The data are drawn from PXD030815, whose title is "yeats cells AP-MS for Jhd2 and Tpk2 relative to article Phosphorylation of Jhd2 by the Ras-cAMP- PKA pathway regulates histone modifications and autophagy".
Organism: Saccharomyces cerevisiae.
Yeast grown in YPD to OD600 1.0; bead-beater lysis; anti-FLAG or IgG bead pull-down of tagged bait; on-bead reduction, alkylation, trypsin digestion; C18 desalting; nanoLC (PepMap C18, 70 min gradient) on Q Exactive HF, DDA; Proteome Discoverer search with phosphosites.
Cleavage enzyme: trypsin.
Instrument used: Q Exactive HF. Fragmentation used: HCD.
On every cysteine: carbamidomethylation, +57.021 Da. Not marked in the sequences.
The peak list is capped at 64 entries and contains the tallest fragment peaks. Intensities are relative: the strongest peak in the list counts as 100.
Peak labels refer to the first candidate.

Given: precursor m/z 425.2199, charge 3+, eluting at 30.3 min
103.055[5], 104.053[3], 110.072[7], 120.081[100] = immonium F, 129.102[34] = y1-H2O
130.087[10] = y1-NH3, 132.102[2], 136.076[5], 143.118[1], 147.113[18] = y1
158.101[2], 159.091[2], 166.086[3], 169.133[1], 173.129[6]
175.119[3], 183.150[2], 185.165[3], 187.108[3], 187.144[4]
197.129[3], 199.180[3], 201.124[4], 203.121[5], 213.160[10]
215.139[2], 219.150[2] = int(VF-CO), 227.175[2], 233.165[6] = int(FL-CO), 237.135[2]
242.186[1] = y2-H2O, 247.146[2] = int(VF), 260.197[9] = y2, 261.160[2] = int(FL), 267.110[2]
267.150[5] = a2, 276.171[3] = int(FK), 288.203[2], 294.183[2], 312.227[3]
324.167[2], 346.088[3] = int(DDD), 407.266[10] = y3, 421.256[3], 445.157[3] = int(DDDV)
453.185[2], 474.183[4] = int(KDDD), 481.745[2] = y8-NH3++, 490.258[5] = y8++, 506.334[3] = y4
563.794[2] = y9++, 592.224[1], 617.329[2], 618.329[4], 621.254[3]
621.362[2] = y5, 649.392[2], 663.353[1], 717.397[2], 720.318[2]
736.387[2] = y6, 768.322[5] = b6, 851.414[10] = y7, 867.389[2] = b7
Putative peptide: FFKDDDVFLK, 99%
Chemical formula: C62H88N12O17
Theoretical neutral mass: 1272.6390 Da
Precursor mass error: -0.9 ppm
Share of listed intensity explained: 68%
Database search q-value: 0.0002
Source protein: Tryptophan--tRNA ligase, cytoplasmic (WRS1, Q12109)
Position in protein: 351-360
Species: Saccharomyces cerevisiae
Observed mass: 1272.638 Da
Order not shown by the fragments: none